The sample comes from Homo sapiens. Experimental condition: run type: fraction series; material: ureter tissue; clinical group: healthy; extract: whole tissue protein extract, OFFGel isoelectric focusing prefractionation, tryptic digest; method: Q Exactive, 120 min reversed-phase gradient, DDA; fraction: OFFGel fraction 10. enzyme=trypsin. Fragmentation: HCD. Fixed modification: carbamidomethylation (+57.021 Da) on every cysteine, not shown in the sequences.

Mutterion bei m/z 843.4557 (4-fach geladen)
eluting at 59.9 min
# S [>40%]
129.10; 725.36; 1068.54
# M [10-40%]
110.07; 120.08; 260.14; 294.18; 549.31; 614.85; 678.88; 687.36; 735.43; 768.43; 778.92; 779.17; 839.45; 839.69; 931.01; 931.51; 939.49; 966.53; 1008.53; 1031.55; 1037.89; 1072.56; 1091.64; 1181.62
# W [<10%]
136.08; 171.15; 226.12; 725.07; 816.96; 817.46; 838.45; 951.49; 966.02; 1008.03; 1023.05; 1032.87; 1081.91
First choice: KMPPRVPTAIHQLYLDSNKIETIPNGYFK, probability 0.99
Mods: none | Elemental formula: C155H244N40O42S | Mass error: +0.9 ppm | Matched intensity: 73% | Bonds covered: 14 of 28 | Source protein: Prolargin (PRELP, P51888) | Organism: Homo sapiens | Precursor neutral mass: 3369.794 Da | Stretches of unproven order: K1-M2, P3-I10, L15-D16, S17-N18, P24-Y27, F28-K29
Ion assignments: {"110.07": "imm H", "120.08": "imm F", "129.10": "y1-H2O", "136.08": "imm Y", "260.14": "b2", "294.18": "y2", "614.85": "b11++", "678.88": "b12++", "725.36": "y6", "735.43": "b13++", "768.43": "b20+++", "816.96": "b14++", "817.46": "b14++ isotope", "838.45": "y7", "931.01": "b16++", "931.51": "b16++ isotope", "939.49": "y8", "951.49": "y16++", "1008.03": "y17++", "1031.55": "b18++", "1037.89": "y27+++", "1068.54": "y9", "1091.64": "b10", "1181.62": "y10"}